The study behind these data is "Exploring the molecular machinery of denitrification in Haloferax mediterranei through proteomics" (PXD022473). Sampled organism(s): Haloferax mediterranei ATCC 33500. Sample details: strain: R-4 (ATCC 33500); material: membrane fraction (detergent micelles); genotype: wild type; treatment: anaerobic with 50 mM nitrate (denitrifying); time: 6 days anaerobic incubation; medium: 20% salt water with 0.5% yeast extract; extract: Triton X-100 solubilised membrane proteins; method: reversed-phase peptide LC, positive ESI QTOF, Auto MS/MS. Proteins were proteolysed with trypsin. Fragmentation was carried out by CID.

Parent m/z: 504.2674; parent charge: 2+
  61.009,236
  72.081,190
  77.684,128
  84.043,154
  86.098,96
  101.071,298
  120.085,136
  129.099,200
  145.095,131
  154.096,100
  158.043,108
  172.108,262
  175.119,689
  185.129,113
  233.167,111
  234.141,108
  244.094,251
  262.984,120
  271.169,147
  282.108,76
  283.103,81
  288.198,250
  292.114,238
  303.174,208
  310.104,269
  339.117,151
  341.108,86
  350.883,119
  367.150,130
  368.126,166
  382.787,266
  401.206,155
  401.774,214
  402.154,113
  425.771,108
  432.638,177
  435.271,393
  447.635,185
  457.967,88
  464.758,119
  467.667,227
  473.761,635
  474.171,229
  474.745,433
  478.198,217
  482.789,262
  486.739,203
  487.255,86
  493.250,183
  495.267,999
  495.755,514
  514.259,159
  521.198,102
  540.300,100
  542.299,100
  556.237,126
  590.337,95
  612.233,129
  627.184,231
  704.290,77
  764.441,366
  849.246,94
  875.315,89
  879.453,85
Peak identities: 175.119 y1, 435.271 y3, 764.441 y6, 244.094 b2, 556.237 b5-NH3, 101.071 a1, 495.267 p-H2O(2+), 495.755 p-NH3(2+), 84.043 imm. Q-NH3, 86.098 imm. L/I
First choice: QDTGK[+43.0058]FLR
ID confidence: 90%
Mass error: +0.6 ppm
Matched intensity: 30%
Stretches of unproven order: Q1-D2, T3-K5, F6-L7